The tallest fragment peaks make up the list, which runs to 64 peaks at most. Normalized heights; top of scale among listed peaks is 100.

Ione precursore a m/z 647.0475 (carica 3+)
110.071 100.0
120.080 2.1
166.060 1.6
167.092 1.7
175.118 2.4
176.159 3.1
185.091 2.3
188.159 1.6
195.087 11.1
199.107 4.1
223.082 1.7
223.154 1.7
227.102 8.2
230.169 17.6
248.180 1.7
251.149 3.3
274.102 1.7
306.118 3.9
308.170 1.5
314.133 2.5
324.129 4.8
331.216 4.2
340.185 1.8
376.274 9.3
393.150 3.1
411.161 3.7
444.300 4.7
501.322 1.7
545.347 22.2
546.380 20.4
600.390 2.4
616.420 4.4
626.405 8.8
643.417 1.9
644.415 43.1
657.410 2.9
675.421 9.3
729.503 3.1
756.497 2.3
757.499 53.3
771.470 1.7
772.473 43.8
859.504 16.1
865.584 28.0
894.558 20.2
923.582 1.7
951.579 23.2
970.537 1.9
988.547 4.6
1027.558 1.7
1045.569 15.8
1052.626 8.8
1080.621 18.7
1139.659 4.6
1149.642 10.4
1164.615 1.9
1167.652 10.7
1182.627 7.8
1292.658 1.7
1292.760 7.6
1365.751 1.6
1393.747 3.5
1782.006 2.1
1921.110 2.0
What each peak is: imm H (110.071), b5 (757.499), y5 (772.473), b4 (644.415), b7 (951.579), b3 (545.347), y3 (546.380), b6 (894.558), b8 (1080.621), tag ion (230.169), y6 (859.504), y8 (1045.569), internal-HG (195.087), b9 (1167.652), b9-H2O (1149.642), y4 (675.421), y1 (376.274), b4-H2O (626.405), a8 (1052.626), internal-PE (227.102), y9 (1182.627), internal-HGE (324.129), b2 (444.300), a9 (1139.659), y7 (988.547), a4 (616.420), b1 (331.216), internal-PE-CO (199.107), internal-HGE-H2O (306.118), internal-HGES (411.161), b11 (1393.747), internal-LH (251.149), a5 (729.503), y4-H2O (657.410), internal-ESP (314.133), internal-SP (185.091), y9-H2O (1164.615), y7-H2O (970.537), internal-PEL (340.185), y8-H2O (1027.558), internal-GES (274.102), internal-HG-CO (167.092), internal-LH-CO (223.154), a7 (923.582), a11 (1365.751), internal-LHG (308.170)
Best match: [TMT6plex]-TLTVLHGESPELGK[TMT6plex], 0.99
Modifications: a TMT 6/10/11-plex tag on the N-terminus and a TMT 6/10/11-plex tag on K14; Formula: C81[13C]8H149N19[15N]2O26; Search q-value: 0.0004; Protein match: Mannosyl-oligosaccharide glucosidase (NEMVEDRAFT_v1g109235, A7S8Y7); Protein positions: 173-186

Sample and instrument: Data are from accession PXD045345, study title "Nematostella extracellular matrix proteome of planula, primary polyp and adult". Sample species: Nematostella vectensis. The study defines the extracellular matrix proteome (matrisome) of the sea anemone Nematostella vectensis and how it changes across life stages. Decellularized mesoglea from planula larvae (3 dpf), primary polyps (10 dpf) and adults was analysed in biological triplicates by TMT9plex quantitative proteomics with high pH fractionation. Conditions of this sample: material: decellularized mesoglea (extracellular matrix). Cleavage enzyme: trypsin. Data acquired on Q Exactive.